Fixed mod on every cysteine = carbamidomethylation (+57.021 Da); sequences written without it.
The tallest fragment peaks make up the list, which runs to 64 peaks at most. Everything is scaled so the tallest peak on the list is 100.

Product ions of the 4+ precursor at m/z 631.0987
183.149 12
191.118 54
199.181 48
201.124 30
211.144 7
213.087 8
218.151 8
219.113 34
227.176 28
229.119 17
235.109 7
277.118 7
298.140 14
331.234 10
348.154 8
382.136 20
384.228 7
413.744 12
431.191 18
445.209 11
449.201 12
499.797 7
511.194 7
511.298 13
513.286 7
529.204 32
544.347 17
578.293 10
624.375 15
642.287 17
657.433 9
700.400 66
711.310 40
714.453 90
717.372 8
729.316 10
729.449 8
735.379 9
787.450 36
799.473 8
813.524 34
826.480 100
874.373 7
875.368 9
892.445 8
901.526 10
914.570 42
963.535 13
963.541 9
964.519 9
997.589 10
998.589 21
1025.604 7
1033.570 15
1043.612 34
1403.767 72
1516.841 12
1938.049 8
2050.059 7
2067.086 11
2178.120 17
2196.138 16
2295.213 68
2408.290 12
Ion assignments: 826.480 -> y8, 1403.767 -> y13, 2295.213 -> y21, 199.181 -> a2, 227.176 -> b2, 2178.120 -> y20-18, 2196.138 -> y20, 511.298 -> y5-18, 963.535 -> y9, 1516.841 -> y14, 2408.290 -> y22, 413.744 -> y8^2+, 2067.086 -> y19, 578.293 -> int PTIEH, 1938.049 -> y18, 2050.059 -> y19-17
Best hit: LLVEEGLNHLPTIEHPVTTPVGR
How sure: 0.90
Mods: none | Theoretical neutral mass: 2520.3700 Da | Error: -1.7 ppm | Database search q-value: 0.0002 | Species: Sordaria macrospora | Order not shown by the fragments: G6-H9, P11-E14, P16-R23

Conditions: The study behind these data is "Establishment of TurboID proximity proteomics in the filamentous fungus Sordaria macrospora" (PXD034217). The sample was prepared from Sordaria macrospora. Sample details: material: mycelium; medium: Sordaria Westergaard's medium with 50 nM biotin and 40 mg/L arginine; time: 4 days growth; treatment: biotin boost 10 µM, 30 min; extract: biotin affinity purification (Strep-Tactin). Protein cleavage by trypsin. The data come from Q Exactive HF. Note that fragments of known charge are reported as if singly charged.